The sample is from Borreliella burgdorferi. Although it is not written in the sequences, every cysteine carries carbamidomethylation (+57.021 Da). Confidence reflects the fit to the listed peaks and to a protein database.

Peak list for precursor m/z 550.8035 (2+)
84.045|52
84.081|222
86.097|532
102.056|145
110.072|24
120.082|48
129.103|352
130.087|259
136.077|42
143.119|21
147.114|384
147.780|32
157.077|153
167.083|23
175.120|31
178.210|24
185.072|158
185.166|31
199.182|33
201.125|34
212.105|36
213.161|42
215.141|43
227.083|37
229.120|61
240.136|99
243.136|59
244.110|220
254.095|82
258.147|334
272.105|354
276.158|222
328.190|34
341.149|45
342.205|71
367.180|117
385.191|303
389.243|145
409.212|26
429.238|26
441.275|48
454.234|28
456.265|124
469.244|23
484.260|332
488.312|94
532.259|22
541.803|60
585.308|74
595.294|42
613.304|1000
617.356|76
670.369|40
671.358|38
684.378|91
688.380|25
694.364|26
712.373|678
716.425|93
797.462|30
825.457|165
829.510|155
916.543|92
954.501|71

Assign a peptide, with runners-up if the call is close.
* (ac)-ADRKQAIEK, confident

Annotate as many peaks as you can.
y(1) = 147.114 | y(2) = 276.158 | y(3) = 389.243 | y(6) = 716.425 | b(3) = 385.191 | b(6) = 712.373 | b(7) = 825.457 | b(8) = 954.501 | y(1)-H2O = 129.103 | y(1)-NH3 = 130.087 | y(2)-H2O = 258.147 | b(3)-H2O = 367.180 | b(6)-H2O = 694.364 | b(8)-NH3++ = 469.244 | a(6) = 684.378 | a(7) = 797.462 | prec-H2O++ = 541.803 | int IE-CO = 215.141 | int IE = 243.136 | immonium E-H2O = 84.045 | immonium K-NH3 = 84.081 | immonium L/I = 86.097 | immonium E = 102.056